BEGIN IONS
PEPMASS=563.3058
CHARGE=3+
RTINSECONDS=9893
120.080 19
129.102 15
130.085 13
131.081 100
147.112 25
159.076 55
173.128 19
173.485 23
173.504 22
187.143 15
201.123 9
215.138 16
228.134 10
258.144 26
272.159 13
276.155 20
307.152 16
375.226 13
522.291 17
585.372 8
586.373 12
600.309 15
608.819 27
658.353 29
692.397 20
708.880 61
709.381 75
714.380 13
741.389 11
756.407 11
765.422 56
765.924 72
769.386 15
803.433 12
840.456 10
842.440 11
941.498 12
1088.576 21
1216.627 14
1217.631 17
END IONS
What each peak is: no assignments
Peptide call: no peptide assigned
Observed mass: 1686.896 Da

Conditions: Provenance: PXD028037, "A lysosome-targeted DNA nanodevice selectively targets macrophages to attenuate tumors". Origin (species): Mus musculus. Digestion: trypsin. Data were collected with HCD fragmentation on Orbitrap Fusion Lumos.